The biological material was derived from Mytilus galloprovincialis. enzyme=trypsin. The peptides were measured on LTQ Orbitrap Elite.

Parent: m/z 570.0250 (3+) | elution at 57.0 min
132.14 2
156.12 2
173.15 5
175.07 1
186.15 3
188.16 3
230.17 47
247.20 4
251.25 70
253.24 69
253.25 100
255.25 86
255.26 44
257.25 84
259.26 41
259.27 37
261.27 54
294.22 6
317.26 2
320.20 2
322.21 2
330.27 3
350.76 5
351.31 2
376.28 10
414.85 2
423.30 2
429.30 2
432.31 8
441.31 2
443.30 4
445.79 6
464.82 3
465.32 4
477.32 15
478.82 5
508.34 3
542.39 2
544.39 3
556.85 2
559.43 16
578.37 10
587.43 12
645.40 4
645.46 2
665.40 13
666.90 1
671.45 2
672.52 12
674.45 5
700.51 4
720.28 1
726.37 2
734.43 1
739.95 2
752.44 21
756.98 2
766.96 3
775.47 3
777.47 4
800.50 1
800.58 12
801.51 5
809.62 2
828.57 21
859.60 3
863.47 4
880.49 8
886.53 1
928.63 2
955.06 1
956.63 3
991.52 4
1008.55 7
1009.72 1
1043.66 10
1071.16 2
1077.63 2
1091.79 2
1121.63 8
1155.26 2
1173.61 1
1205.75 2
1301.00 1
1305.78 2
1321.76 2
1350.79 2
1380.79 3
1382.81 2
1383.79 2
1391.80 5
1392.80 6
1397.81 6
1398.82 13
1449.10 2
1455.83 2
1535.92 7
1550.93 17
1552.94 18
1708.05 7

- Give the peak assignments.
  y1 376.28
y2 477.32
y3 578.37
y4 665.40
y5 752.44
y6 880.49
y7 1008.55
y8 1121.63
b1 587.43
b1^2+ 294.22
b2 700.51
b2^2+ 350.76
b3 828.57
b4 956.63
b4^2+ 478.82
b5 1043.66
b8^2+ 666.90
y5-H2O 734.43
y6-NH3 863.47
y7-NH3 991.52
b6-H2O^2+ 556.85
a1 559.43
a2 672.52
a3 800.58
a4 928.63
precursor 1708.05
cleaved tag 230.17

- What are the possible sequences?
  [+229.1629]-K[+229.1629]LQQSSTTK[+229.1629] (0.99)

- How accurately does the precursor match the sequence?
  The calculated m/z equals 570.0239; accordingly, the error equals +1.9 ppm.